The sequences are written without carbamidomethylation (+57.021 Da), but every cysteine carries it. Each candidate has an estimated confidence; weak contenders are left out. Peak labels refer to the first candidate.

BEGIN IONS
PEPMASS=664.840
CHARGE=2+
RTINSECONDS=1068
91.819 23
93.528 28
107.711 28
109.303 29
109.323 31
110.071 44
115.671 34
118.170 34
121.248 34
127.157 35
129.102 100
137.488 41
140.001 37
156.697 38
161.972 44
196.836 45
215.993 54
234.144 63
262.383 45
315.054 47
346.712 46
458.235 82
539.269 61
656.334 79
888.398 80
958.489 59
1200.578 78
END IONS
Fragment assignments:
* 129.102 = y1-H2O
* 458.235 = y4
* 888.398 = y8
* 1200.578 = y11
* 234.144 = y2
* 539.269 = b10-H2O 2+
* 110.071 = imm H
Sequence: KAQIGCNVSHSK (90%)
Modified residues: only the fixed ones
Elemental formula: C54H93N19O18S
Theoretical neutral mass: 1327.6667 Da
Matched intensity: 39%
Bond coverage: 4 of 11
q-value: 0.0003
Organism: Prevotella intermedia
Neutral mass: 1327.665 Da

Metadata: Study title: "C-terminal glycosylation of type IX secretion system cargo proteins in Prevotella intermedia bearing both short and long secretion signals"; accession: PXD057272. Origin (species): Prevotella intermedia ATCC 25611 = DSM 20706. Sample details: strain: ATCC 25611; medium: brain-heart infusion and tryptic soy broth with hemin, vitamin K and cysteine; time: 24 h growth. Peptides were produced with trypsin as the protease. Spectra were acquired on Orbitrap Fusion Lumos.